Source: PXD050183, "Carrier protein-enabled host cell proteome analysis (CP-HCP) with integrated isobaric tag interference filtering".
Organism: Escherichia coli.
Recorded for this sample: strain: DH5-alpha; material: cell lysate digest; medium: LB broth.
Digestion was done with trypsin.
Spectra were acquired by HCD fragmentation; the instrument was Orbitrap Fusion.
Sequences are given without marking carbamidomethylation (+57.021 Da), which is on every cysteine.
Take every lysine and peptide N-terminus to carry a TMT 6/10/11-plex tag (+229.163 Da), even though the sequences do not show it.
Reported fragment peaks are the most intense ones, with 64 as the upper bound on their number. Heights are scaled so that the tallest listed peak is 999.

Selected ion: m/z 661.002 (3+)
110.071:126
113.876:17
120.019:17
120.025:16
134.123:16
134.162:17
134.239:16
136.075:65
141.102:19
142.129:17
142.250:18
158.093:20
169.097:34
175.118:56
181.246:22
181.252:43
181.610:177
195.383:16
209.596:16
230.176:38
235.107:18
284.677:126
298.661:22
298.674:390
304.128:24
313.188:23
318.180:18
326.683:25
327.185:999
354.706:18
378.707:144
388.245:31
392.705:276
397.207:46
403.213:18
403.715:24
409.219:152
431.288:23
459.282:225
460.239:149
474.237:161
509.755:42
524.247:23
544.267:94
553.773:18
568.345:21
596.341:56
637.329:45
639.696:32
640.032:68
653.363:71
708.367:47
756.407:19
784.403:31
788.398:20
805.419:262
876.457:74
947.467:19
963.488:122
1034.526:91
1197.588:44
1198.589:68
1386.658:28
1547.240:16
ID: GTAHGMYASAPALDFSR (99%)
Elemental formula: C84[13C]4H134N23[15N]O26S
Calculated mass: 1979.9726 Da
Intensity explained: 75%
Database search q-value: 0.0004
Protein: D-tagatose-1,6-bisphosphate aldolase subunit GatY (gatY, Q8X4R2)
Location: 177-193
Taxon: Escherichia coli
Specificity: one end was not made by the enzyme
Residues whose order the peaks leave open: G1-T2, F15-S16
Peak annotations:
mz,ion
175.118,y1 +R
409.219,y3 +FS
524.247,y4 +D
637.329,y5 +L
708.367,y6 +A
805.419,y7 +P
403.213,y7++
876.457,y8 +A
963.488,y9 +S
1034.526,y10 +A
1197.588,y11 +Y
388.245,b2 +GT
459.282,b3 +A
596.341,b4 +H
298.674,b4++
653.363,b5 +G
327.185,b5++
784.403,b6 +M
392.705,b6++
947.467,b7 +Y
474.237,b7++
509.755,b8++ +A
158.093,y1-NH3
788.398,y7-NH3
318.180,b5-H2O++
544.267,b9-H2O++
431.288,a3
568.345,a4
756.407,a6
141.102,internal AP-CO
169.097,internal AP
235.107,internal YA
397.207,internal PALD
110.071,Imm-H
136.075,Imm-Y